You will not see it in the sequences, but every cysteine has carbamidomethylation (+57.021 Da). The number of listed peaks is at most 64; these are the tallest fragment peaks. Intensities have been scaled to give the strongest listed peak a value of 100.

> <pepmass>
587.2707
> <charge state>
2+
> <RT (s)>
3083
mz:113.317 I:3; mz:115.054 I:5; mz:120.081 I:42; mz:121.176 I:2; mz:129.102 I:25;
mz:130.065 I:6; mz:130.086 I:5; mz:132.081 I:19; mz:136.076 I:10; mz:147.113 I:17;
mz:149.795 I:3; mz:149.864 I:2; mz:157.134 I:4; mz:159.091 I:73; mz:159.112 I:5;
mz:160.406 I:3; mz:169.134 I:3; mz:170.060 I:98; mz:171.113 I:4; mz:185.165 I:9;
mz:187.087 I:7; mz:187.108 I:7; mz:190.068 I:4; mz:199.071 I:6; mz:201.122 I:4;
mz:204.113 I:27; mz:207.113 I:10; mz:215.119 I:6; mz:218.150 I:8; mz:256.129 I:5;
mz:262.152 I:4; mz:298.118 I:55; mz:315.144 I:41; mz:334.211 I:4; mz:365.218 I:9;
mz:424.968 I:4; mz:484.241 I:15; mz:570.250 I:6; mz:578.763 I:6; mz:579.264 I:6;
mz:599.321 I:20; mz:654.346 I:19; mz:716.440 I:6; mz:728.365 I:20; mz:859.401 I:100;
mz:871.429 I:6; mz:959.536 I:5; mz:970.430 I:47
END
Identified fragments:
147.113,y1
218.150,y2
365.218,y3
599.321,y5
728.365,y6
859.401,y7
315.144,b2
129.102,y1-H2O
130.086,y1-NH3
201.122,y2-NH3
970.430,y8-NH3
298.118,b2-NH3
578.763,precursor-NH3^2+
120.081,immonium F
159.091,immonium W
579.264,precursor-NH3^2+ isotope
Top hit: WQMESFFAK
Match confidence: high
PTMs: none; Elemental formula: C56H76N12O14S; Calculated mass: 1172.5325 Da; Bonds covered: 6 of 8; From protein: Glutamyl aminopeptidase (ENPEP, Q07075); Location: 906-914; Observed mass: 1172.527 Da; Order not fixed by the main ion series: W1-Q2, S5-F6

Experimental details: The sample derives from Homo sapiens. Which fragmentation method? HCD.